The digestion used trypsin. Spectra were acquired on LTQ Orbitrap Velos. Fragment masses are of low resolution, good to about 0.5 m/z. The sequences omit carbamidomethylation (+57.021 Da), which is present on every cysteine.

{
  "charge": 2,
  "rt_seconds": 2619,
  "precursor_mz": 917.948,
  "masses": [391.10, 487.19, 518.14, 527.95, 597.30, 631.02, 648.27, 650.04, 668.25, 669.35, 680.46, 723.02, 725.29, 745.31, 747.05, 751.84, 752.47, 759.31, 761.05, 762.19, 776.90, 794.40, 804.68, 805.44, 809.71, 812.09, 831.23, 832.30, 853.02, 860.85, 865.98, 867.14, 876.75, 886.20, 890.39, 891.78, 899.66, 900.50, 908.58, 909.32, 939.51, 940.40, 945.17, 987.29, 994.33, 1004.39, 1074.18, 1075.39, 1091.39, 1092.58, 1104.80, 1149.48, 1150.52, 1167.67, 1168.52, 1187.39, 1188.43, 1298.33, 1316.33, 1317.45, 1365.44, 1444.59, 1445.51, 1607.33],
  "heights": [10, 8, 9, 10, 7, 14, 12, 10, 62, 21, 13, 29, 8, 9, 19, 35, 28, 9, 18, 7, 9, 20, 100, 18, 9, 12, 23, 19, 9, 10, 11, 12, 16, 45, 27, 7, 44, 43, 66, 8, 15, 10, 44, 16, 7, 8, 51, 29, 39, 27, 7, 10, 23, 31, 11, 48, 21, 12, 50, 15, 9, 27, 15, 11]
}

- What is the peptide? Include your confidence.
  NIYKEIENYPTCYK, probability 90%

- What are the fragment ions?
  y12(2+): 804.68
p-H2O(2+): 908.58
y5: 668.25
y8: 1074.18
y10: 1316.33
y9: 1187.39
y7: 945.17
b9: 1167.67
y11(2+): 723.02
b7: 890.39
y11: 1444.59
b9-NH3: 1150.52
y6: 831.23
y5+i: 669.35
y9+i: 1188.43
b6: 761.05
b8-NH3: 987.29
y10+i: 1317.45
y11+i: 1445.51
b5-NH3: 631.02
b5: 648.27
b9+i: 1168.52
b3: 391.10
y13(2+): 860.85
b9-H2O: 1149.48
b11: 1365.44
b8: 1004.39
b6+i: 762.19

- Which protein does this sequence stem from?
  Gamma-soluble NSF attachment protein (NAPG, Q99747), residues 182 to 195.